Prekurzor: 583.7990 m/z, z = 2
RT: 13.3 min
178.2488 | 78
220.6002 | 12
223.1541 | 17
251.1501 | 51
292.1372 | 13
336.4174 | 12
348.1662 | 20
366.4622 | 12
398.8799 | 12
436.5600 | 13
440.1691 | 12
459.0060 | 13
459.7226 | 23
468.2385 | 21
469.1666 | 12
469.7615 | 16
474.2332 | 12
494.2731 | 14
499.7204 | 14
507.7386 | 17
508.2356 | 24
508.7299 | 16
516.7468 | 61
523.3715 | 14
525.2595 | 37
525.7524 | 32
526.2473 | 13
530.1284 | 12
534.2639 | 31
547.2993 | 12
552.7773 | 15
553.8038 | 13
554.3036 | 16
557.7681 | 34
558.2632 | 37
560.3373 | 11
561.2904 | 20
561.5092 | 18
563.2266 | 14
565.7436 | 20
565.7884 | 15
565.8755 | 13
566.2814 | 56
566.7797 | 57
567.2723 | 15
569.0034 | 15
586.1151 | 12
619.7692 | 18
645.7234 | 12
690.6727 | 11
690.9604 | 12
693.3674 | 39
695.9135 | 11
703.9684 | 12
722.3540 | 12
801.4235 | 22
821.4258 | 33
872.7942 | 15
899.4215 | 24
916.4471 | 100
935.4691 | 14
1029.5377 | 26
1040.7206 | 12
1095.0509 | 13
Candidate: HLDKAQQNNV (confident, 99%)
PTMs: none
Formula: C48H79N17O17
Share of listed intensity explained: 37%
Bonds covered: 8 of 9
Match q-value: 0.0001
Organism: Homo sapiens
Marked peaks:
223.1541,a2+
251.1501,b2+
348.1662,b3-H2O+
459.7226,b8-NH3++
468.2385,b8++
474.2332,y4+
494.2731,b4+
516.7468,b9-NH3++
525.2595,b9++
547.2993,b5-H2O+
693.3674,b6+
801.4235,y7+
821.4258,b7+
899.4215,y8-NH3+
916.4471,y8+
935.4691,b8+
1029.5377,y9+

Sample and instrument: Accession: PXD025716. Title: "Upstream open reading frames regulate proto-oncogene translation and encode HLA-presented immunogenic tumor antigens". The sample comes from Homo sapiens. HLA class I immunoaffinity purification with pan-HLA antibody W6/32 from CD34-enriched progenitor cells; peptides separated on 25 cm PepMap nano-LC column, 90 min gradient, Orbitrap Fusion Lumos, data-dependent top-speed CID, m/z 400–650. Sample details: material: CD34-enriched hematopoietic progenitor cells from mobilized blood; clinical group: benign (no hematological malignancy); extract: HLA class I peptides (W6/32 immunoaffinity); method: nano-LC-MS/MS, Orbitrap Fusion Lumos, CID, positive. Take into account that no protease digestion was applied to these peptides. Precursor fragmentation: CID.